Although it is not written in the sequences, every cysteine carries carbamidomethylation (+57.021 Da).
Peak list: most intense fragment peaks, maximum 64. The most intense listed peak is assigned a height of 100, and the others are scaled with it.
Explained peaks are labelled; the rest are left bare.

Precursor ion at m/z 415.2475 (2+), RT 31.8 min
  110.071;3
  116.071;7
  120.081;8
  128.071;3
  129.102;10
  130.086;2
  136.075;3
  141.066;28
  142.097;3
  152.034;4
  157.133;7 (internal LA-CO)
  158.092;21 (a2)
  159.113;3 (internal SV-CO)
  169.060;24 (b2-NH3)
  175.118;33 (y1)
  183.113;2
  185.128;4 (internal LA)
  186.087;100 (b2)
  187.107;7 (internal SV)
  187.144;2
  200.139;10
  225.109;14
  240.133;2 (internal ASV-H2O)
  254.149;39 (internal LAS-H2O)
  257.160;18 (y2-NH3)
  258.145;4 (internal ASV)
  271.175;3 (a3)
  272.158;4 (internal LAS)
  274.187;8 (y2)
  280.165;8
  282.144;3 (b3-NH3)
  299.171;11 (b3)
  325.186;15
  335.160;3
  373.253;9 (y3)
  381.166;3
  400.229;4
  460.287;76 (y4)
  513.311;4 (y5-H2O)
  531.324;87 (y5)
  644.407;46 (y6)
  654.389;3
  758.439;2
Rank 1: ANLASVVR, probability 99%
Calculated monoisotopic mass: 828.4818 Da
Precursor error: -1.6 ppm
Matched intensity: 79%
Measured neutral mass: 828.480 Da
Residues whose order the peaks leave open: A1-N2

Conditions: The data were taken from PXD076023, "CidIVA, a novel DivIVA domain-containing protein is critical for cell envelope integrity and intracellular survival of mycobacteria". Sample details: organism: Mycobacterium smegmatis; material: cell lysate immunoprecipitate; treatment: anti-FLAG pull-down; time: 12 h growth. Digestion of the proteins employed trypsin. Instrument and fragmentation method: orbitrap, HCD.